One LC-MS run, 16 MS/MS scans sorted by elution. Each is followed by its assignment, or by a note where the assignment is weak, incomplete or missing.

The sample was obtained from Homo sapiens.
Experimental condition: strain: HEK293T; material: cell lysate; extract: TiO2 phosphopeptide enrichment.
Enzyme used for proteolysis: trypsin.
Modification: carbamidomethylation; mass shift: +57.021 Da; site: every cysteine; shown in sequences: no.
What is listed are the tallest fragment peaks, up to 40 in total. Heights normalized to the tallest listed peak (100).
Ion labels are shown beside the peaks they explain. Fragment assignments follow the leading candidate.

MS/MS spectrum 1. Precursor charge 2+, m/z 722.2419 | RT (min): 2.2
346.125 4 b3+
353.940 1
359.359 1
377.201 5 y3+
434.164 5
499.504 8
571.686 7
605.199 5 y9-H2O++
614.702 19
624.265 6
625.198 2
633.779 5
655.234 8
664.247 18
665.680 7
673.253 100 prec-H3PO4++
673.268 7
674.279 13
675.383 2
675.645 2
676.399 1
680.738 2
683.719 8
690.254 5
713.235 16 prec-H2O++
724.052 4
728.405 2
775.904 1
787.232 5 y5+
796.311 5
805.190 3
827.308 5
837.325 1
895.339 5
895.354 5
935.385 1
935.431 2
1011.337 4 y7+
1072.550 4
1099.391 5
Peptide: SEESSHY[Phospho]S[Phospho]TEK - likely, 70%; SEESSHY[Phospho]ST[Phospho]EK - long shot, 10%

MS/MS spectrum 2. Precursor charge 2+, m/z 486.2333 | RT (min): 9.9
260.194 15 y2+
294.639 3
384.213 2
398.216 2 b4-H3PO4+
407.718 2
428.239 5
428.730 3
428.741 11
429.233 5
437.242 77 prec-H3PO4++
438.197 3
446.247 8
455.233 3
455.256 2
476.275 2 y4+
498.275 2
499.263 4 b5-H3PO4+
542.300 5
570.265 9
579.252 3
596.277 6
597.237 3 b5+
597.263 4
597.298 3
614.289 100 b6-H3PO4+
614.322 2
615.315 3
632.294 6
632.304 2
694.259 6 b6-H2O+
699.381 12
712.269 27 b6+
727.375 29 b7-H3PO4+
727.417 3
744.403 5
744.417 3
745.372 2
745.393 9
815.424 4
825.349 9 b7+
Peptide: RTAS[Phospho]TDLK - likely, 65%; RT[Phospho]ASTDLK - long shot, 25%
Source protein: Rab11 family-interacting protein 1 (RAB11FIP1, Q6WKZ4)

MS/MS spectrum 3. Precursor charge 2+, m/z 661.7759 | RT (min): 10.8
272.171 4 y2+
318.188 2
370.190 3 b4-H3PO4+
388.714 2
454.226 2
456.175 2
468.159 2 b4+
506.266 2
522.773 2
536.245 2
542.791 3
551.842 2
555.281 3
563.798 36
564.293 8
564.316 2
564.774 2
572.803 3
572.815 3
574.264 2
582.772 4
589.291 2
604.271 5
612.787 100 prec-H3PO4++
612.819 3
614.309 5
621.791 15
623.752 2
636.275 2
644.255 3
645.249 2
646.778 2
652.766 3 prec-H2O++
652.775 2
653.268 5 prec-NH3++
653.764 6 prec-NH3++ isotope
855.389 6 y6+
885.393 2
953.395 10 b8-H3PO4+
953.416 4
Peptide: SRGS[Phospho]PRYS[Phospho]PR - long shot, 25%; S[Phospho]RGSPRYS[Phospho]PR - long shot, 15%; SRGS[Phospho]PRY[Phospho]SPR - long shot, 15%

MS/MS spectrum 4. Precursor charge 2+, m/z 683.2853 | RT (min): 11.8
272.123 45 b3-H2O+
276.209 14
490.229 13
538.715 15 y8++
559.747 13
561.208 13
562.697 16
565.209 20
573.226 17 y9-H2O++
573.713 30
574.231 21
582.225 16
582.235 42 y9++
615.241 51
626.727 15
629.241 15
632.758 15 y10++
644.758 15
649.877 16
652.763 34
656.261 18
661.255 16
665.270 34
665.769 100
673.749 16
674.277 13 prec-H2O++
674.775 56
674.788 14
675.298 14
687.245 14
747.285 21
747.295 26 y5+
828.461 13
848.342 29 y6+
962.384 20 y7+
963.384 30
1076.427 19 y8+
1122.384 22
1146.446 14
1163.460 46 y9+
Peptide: TTSNNTY[Phospho]EVEK - near certain, 99%
Error: +4.6 ppm | Source protein: DNA-directed RNA polymerase III subunit RPC1 (POLR3A, O14802) | Stretches of unproven order: Y7-K11

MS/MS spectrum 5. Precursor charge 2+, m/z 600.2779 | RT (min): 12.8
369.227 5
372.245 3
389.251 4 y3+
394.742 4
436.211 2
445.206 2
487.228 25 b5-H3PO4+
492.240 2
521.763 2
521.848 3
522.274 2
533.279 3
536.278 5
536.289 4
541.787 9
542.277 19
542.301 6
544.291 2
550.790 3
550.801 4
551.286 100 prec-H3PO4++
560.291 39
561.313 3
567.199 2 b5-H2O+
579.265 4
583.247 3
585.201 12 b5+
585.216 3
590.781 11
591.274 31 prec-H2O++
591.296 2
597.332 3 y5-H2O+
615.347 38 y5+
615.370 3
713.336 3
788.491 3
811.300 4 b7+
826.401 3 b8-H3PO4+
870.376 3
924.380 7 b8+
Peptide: SSRSS[Phospho]PELTR - likely, 80%

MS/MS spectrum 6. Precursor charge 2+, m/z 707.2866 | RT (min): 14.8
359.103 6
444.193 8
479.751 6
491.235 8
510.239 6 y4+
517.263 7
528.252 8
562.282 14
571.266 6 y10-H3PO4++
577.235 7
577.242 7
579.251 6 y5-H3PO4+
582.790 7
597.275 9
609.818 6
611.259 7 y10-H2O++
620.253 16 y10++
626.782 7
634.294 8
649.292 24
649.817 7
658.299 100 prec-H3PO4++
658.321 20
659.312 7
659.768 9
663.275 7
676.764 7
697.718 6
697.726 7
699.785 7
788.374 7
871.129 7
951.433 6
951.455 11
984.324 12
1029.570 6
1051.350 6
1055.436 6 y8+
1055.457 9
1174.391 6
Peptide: SSSPYSKS[Phospho]PVS[Phospho]K - long shot, 35%; SSSPY[Phospho]SKS[Phospho]PVSK - long shot, 20%; SSSPY[Phospho]SKSPVS[Phospho]K - long shot, 10%; SSS[Phospho]PYSKSPVS[Phospho]K - long shot, 5%

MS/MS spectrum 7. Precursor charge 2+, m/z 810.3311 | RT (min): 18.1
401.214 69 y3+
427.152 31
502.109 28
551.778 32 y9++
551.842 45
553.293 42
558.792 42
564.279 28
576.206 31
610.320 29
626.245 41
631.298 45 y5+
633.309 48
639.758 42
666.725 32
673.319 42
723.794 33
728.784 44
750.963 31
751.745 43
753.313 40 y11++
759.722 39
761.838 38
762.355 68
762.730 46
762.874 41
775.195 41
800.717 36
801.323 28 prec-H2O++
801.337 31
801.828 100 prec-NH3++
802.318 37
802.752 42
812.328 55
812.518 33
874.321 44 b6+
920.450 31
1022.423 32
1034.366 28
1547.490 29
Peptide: NY[Phospho]CSLRDETPER - very likely, 85%; NYCS[Phospho]LRDETPER - long shot, 5%
Error: +1.8 ppm | Source protein: Msx2-interacting protein (SPEN, Q96T58) | Stretches of unproven order: Y2-C3, S4-R6, E8-T9, P10-R12

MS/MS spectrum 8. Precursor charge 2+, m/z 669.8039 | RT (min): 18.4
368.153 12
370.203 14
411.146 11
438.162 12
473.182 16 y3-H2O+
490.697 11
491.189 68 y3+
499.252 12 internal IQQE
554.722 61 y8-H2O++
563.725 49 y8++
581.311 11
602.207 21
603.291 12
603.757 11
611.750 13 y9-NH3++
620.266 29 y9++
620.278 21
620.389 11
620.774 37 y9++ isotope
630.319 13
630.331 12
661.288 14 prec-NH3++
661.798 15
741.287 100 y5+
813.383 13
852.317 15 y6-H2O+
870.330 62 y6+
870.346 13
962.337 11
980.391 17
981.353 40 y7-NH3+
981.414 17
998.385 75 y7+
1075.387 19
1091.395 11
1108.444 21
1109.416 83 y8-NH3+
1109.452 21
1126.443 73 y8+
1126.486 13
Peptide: VIQQESYTY[Phospho]K - very likely, 95%
Error: +2.1 ppm | Source protein: Eukaryotic translation initiation factor 3 subunit E (EIF3E, P60228) | Stretches of unproven order: S6-Y7, T8-K10

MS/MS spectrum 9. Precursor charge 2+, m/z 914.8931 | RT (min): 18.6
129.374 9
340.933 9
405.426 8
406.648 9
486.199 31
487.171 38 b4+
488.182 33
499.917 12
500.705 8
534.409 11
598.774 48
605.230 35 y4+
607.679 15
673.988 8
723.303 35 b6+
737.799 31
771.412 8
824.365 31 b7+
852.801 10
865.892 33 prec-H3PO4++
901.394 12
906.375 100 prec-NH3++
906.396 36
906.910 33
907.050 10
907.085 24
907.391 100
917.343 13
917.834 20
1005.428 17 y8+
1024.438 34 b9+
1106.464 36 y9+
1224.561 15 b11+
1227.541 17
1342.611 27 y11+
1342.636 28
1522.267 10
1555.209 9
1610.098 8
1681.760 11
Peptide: NQEDVHTAESISY[Phospho]QK - very likely, 90%
Error: +2.2 ppm | Source protein: Centlein (CNTLN, Q9NXG0) | Stretches of unproven order: N1-D4, V5-H6, A8-E9, S10-I11, S12-K15

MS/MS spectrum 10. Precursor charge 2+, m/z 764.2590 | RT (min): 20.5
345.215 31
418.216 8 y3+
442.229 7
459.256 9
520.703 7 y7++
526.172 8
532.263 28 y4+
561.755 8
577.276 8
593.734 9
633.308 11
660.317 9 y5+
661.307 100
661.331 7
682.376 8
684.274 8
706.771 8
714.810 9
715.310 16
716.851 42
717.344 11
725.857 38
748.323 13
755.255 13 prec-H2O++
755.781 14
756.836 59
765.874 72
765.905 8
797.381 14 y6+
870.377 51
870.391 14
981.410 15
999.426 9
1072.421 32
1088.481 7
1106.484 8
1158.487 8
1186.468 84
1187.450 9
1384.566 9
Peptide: [Acetyl]-S[Phospho]YDY[Phospho]HQNWGR - very likely, 85%
Error: +1.1 ppm | Source protein: ATP-dependent DNA/RNA helicase DHX36 (DHX36, Q9H2U1) | Stretches of unproven order: S1-D3, W8-R10

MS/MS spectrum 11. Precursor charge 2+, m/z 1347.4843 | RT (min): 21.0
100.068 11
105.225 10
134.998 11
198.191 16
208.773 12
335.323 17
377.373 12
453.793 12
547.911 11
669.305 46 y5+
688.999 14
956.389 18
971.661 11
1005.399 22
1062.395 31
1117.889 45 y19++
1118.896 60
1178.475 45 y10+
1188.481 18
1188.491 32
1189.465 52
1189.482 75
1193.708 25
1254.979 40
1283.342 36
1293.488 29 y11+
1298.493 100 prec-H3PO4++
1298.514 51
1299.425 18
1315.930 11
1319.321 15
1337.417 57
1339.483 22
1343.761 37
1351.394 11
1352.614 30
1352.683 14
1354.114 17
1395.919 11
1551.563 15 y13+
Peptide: VSTGDTSPCGT[Phospho]EEDSSPAS[Phospho]PMHER - long shot, 15%; VSTGDTS[Phospho]PCGTEEDSSPAS[Phospho]PMHER - long shot, 15%; VSTGDT[Phospho]SPCGTEEDSSPAS[Phospho]PMHER - long shot, 10%

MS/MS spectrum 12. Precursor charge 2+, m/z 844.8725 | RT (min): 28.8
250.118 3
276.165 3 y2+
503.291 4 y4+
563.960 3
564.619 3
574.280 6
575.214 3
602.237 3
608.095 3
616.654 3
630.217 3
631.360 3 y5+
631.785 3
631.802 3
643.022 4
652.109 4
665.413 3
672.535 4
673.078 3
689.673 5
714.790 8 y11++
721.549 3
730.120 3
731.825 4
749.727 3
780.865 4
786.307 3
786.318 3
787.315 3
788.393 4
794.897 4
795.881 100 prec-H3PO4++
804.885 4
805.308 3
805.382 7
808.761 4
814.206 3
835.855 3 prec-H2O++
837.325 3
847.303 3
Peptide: LFS[Phospho]DEDDRQINTR - very likely, 90%
Error: +6.0 ppm | Source protein: Protein lin-9 homolog (LIN9, Q5TKA1) | Stretches of unproven order: L1-F2, S3-R8, I10-N11, T12-R13

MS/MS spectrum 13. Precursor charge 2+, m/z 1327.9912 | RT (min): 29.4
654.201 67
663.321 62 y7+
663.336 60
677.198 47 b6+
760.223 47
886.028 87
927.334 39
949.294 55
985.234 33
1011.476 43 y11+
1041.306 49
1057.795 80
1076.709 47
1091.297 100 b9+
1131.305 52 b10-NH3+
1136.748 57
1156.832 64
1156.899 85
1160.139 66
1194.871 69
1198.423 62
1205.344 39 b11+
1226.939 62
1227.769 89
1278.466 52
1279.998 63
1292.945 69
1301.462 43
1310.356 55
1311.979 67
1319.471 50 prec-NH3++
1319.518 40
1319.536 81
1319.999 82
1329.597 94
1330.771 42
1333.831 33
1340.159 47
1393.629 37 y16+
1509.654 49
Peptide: GFGDGY[Phospho]NGY[Phospho]GGGPGGGNFGGSPGYGGGR - toss-up, 60%

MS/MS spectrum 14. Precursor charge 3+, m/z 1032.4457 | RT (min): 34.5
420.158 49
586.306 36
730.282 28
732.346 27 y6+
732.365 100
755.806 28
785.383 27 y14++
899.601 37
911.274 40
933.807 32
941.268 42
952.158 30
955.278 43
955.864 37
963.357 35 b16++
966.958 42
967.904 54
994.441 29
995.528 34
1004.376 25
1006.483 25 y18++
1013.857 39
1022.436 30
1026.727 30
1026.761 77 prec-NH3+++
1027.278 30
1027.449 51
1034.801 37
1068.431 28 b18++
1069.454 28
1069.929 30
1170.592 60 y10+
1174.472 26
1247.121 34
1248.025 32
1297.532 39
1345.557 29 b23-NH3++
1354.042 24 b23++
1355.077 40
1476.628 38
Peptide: EREES[Phospho]EDELEEANGNNPIDIEVDQNK - toss-up, 60%

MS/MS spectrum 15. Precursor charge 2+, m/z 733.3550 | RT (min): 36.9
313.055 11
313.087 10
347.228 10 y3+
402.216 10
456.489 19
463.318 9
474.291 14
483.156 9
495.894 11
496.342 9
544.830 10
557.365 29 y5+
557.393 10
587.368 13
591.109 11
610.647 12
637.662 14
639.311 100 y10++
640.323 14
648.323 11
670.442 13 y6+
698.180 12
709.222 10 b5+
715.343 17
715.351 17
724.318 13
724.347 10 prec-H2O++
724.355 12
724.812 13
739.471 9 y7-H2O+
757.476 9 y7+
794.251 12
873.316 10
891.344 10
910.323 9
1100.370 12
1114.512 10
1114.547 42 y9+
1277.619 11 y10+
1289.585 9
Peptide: STYNY[Phospho]SLPITVK - very likely, 95%
Error: +3.6 ppm | Source protein: General transcription factor 3C polypeptide 5 (GTF3C5, Q9Y5Q8) | Stretches of unproven order: S1-T2, N4-Y5, P8-I9, T10-K12

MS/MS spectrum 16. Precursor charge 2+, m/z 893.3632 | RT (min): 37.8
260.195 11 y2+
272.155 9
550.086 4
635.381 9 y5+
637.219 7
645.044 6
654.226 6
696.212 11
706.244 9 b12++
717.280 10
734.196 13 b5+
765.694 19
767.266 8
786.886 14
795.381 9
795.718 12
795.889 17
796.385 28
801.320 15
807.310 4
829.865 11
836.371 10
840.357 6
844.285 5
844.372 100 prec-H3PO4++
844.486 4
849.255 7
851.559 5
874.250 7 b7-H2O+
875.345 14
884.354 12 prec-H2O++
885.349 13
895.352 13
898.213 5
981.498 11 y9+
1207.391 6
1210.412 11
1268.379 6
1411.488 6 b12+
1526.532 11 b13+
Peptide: RNS[Phospho]S[Phospho]EASSGDFLDLK - likely, 80%